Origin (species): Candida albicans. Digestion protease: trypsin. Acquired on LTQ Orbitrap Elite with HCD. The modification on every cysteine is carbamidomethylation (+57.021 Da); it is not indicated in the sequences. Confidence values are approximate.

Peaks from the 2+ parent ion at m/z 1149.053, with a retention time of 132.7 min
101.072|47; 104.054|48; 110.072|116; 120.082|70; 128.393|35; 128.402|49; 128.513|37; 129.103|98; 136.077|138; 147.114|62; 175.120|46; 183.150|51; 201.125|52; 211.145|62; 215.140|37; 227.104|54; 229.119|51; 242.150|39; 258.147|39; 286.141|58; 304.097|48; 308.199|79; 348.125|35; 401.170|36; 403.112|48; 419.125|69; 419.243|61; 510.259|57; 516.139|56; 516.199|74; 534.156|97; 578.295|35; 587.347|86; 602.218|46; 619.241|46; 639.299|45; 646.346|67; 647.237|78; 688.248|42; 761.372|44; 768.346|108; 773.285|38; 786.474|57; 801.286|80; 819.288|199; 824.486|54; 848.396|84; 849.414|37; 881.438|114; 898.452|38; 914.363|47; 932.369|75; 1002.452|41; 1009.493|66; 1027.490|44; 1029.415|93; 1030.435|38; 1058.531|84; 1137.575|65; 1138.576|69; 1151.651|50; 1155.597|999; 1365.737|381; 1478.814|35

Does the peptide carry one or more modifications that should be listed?
Negative.

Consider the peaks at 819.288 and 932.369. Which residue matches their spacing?
It works out to 113.081, which fits leucine or isoleucine (L/I) (residue mass 113.084).

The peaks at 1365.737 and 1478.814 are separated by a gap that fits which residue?
The peaks are 113.077 apart, matching leucine or isoleucine (L/I) with residue mass 113.084.

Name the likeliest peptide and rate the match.
MGDDDLGDIPIPPISDEELQK
Assignment confidence: 99%

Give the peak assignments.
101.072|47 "immonium Q"; 104.054|48 "immonium M"; 110.072|116 "?"; 120.082|70 "?"; 128.393|35 "?"; 128.402|49 "?"; 128.513|37 "?"; 129.103|98 "y1-H2O"; 136.077|138 "?"; 147.114|62 "y1"; 175.120|46 "?"; 183.150|51 "internal IP-CO"; 201.125|52 "internal IS"; 211.145|62 "internal IP"; 215.140|37 "?"; 227.104|54 "?"; 229.119|51 "internal DL"; 242.150|39 "internal LQ"; 258.147|39 "y2-NH3"; 286.141|58 "internal DLG"; 304.097|48 "b3"; 308.199|79 "internal PIP"; 348.125|35 "?"; 401.170|36 "internal DDLG"; 403.112|48 "internal GDDD"; 419.125|69 "b4"; 419.243|61 "?"; 510.259|57 "internal PPISD"; 516.139|56 "b5-H2O"; 516.199|74 "?"; 534.156|97 "b5"; 578.295|35 "y10 2+"; 587.347|86 "?"; 602.218|46 "?"; 619.241|46 "a6"; 639.299|45 "internal PPISDE"; 646.346|67 "y5"; 647.237|78 "b6"; 688.248|42 "?"; 761.372|44 "y6"; 768.346|108 "?"; 773.285|38 "?"; 786.474|57 "?"; 801.286|80 "b8-H2O"; 819.288|199 "b8"; 824.486|54 "?"; 848.396|84 "y7"; 849.414|37 "?"; 881.438|114 "?"; 898.452|38 "?"; 914.363|47 "b9-H2O"; 932.369|75 "b9"; 1002.452|41 "?"; 1009.493|66 "?"; 1027.490|44 "?"; 1029.415|93 "b10"; 1030.435|38 "?"; 1058.531|84 "y9"; 1137.575|65 "y10-H2O"; 1138.576|69 "y10-NH3"; 1151.651|50 "?"; 1155.597|999 "y10"; 1365.737|381 "y12"; 1478.814|35 "y13"